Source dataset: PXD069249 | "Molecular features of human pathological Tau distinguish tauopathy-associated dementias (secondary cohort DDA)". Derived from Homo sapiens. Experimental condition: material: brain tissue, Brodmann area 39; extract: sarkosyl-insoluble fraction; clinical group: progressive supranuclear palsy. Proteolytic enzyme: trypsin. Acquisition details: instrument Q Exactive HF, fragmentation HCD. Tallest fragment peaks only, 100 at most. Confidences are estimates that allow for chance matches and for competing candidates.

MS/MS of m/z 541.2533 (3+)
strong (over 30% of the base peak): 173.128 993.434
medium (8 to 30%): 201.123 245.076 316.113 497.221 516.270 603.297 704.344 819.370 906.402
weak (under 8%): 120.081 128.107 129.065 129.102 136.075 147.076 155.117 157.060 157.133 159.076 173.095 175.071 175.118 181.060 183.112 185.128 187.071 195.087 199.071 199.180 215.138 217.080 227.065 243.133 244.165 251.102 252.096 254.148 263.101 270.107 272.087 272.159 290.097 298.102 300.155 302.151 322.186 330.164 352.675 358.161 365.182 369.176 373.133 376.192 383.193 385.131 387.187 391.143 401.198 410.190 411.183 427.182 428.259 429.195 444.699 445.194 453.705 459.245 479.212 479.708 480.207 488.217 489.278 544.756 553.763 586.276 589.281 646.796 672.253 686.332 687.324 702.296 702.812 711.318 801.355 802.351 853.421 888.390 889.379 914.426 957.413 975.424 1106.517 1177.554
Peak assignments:
mz,ion
120.08,F immonium
147.08,int SS-CO
157.06,int SS-H2O
157.13,int AL-CO
159.08,int DA-CO
173.13,a2+
175.07,int SS
175.12,y1+
183.11,b2-H2O+
185.13,int AL
187.07,int DA
195.09,int GH
199.07,int DT-H2O
201.12,b2+
215.14,int LE-CO
217.08,int DT
227.07,int ED-H2O
243.13,int LE
245.08,int ED
254.15,int ALS-H2O
272.09,int SSD-H2O
272.16,int ALS
290.10,int SSD
298.10,int EDA-H2O
300.16,int DAL
302.15,y5++
316.11,int EDA
322.19,y2+
330.16,b3+
352.68,y6++
358.16,int LED
387.19,int DALS
391.14,int SSDT
410.19,y7++
427.18,b4-H2O+
429.20,int LEDA
444.70,y8-H2O++
445.19,b4+
453.71,y8++
459.25,y3+
488.22,y9-H2O++
497.22,y9++
516.27,y4+
544.76,y10-H2O++
553.76,y10++
586.28,y5-NH3+
589.28,y11++
603.30,y5+
646.80,y12++
686.33,y6-H2O+
687.32,y6-NH3+
704.34,y6+
711.32,y13++
801.36,y7-H2O+
802.35,y7-NH3+
819.37,y7+
888.39,y8-H2O+
889.38,y8-NH3+
906.40,y8+
975.42,y9-H2O+
993.43,y9+
1106.52,y10+
1177.55,y11+
Leading candidate: SLEDALSSDTSGHFR
Estimated confidence: 0.99
Lower-ranked matches: none close
Mods: none
Formula: C67H104N20O27
Calculated mass: 1620.7380 Da
Explained intensity: 88%
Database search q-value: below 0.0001
Protein: Annexin A6 (ANXA6, P08133)
Organism: Homo sapiens
Observed mass: 1620.738 Da